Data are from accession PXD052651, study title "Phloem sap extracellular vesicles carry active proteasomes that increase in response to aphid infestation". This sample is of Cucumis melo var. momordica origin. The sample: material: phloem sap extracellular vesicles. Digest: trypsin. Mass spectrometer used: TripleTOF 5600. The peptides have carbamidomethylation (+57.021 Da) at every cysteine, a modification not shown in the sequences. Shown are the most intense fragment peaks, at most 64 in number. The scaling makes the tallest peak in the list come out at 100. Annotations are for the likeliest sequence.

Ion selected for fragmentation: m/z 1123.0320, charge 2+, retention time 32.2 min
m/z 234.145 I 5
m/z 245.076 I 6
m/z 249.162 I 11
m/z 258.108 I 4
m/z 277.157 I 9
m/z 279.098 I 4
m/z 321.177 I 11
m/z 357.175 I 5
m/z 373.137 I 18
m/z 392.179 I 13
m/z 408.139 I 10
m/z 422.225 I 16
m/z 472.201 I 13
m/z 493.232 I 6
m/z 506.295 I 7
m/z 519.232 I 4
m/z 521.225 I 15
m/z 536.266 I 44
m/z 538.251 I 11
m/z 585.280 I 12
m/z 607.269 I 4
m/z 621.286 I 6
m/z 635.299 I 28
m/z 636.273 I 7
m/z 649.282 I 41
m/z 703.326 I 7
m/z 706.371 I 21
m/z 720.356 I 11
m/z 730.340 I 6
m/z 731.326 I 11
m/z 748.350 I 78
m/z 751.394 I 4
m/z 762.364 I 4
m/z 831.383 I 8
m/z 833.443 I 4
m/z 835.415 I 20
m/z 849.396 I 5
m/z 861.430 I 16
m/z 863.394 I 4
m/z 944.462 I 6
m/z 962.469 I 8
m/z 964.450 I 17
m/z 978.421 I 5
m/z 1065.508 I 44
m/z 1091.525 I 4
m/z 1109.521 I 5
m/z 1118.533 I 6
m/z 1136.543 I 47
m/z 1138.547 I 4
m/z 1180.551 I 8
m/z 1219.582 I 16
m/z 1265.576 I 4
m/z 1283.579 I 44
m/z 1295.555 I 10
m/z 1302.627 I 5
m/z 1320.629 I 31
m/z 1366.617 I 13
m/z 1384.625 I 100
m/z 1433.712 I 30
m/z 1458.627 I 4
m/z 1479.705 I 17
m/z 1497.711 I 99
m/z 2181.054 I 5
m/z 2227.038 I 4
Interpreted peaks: 234.145 -> y_2, 321.177 -> y_3, 422.225 -> y_4, 536.266 -> y_5, 706.371 -> y_7, 835.415 -> y_8, 964.450 -> y_9, 1065.508 -> y_10, 1136.543 -> y_11, 1283.579 -> y_12, 1384.625 -> y_13, 1497.711 -> y_14, 277.157 -> b_2, 392.179 -> b_3, 521.225 -> b_4, 649.282 -> b_5, 748.350 -> b_6, 861.430 -> b_7, 962.469 -> b_8, 1109.521 -> b_9, 1180.551 -> b_10, 519.232 -> y_5-NH3, 1118.533 -> y_11-H2O, 1219.582 -> y_12-CH4SO, 1265.576 -> y_12-H2O, 1320.629 -> y_13-CH4SO, 1366.617 -> y_13-H2O, 1433.712 -> y_14-CH4SO, 1479.705 -> y_14-H2O, 730.340 -> b_6-H2O, 731.326 -> b_6-NH3, 944.462 -> b_8-H2O, 249.162 -> a_2, 493.232 -> a_4, 621.286 -> a_5, 720.356 -> a_6, 833.443 -> a_7, 245.076 -> internal-DE, 258.108 -> internal-EQ, 279.098 -> internal-YD, 357.175 -> internal-EQV, 373.137 -> internal-DEQ, 408.139 -> internal-YDE, 472.201 -> internal-DEQV
Leading candidate: IYDEQVLTM(ox)ATEEAVNTSSK 0.99
Modifications: oxidation on M9
Chemical formula: C94H153N23O38S
Intensity explained: 86%
Bond coverage: 16 of 19
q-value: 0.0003
Measured neutral mass: 2244.049 Da